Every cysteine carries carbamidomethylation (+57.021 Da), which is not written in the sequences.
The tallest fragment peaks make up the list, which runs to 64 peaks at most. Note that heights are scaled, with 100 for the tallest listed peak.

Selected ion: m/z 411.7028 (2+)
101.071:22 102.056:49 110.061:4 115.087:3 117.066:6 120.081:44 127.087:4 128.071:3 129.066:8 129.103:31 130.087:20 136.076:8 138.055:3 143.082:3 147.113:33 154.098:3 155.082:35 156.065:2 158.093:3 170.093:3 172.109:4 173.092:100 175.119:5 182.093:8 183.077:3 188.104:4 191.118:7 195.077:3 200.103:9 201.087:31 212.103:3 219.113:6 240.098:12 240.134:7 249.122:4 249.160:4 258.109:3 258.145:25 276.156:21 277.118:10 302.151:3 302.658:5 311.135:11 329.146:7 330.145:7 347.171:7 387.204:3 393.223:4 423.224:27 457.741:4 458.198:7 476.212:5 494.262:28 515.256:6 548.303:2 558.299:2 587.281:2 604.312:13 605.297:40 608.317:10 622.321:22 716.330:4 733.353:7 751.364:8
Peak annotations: 101.071 Imm-Q, 102.056 Imm-E, 120.081 Imm-F, 129.103 y1-H2O, 130.087 y1-NH3, 147.113 y1, 172.109 int. QA-CO, 173.092 a2, 183.077 b2-H2O, 191.118 int. AF-CO, 200.103 int. QA, 201.087 b2, 219.113 int. AF, 240.098 int. EQ-H2O, 249.122 int. FE-CO, 258.109 int. EQ, 258.145 y2-H2O, 276.156 y2, 277.118 int. FE, 302.658 y5-H2O(2+), 311.135 b3-H2O, 329.146 b3, 347.171 int. QAF, 423.224 y3, 476.212 int. EQAF, 494.262 y4, 604.312 y5-H2O, 605.297 y5-NH3, 622.321 y5, 733.353 y6-H2O, 751.364 y6
Possible peptides: {"AEQAFEK": 0.99}
PTMs: none | Molecular formula: C36H55N9O13 | Intensity explained: 78% | Backbone bonds with an ion: 6 of 6 | Protein's organism: Chlorella vulgaris | Stretches of unproven order: none

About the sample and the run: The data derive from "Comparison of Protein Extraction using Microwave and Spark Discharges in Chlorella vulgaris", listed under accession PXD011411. Organism of origin: Chlorella vulgaris. Experimental condition: material: whole cells; treatment: spark discharge; extract: pellet; time: directly processed. The protein sample was treated with trypsin for digestion. Instrument = Q Exactive; fragmentation = HCD.